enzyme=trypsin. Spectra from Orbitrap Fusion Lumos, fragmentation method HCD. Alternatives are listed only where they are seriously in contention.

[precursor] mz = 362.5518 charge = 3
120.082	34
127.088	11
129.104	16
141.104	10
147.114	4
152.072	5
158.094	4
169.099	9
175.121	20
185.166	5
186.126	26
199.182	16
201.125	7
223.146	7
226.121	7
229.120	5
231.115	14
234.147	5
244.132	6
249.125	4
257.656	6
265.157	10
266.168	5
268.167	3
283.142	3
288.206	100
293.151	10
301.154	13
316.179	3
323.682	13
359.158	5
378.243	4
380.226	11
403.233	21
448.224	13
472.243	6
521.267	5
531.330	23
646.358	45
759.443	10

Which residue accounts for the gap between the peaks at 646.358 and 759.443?
Observed difference: 113.085. Matching residue: leucine or isoleucine (L/I). Residue mass: 113.084.

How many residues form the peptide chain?
Its length is 9 residues.

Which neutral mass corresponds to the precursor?
1084.634 Da; that is (m/z − 1.00728) times 3.

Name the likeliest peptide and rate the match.
NVLIN(deam)KDIR, high

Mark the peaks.
y1 175.121; y2 288.206; y3 403.233; y4 531.330; y4(2+) 266.168; y5 646.358; y5(2+) 323.682; y6 759.443; y6(2+) 380.226; y1-NH3 158.094; y4-NH3(2+) 257.656; a2 186.126; int. IN(deam)-CO 201.125; int. IN(deam) 229.120; int. N(deam)K 244.132; int. N(deam)KD 359.158; int. IN(deam)KD 472.243

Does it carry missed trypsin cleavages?
1 altogether: after K6.

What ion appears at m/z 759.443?
m/z 759.443 = y6; the last 6 residues (INKDIR), charge 1+.

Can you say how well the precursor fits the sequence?
By calculation the m/z is 362.5486, which means an error of +8.7 ppm.

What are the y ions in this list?
y1, y2, y3, y4, y5 and y6.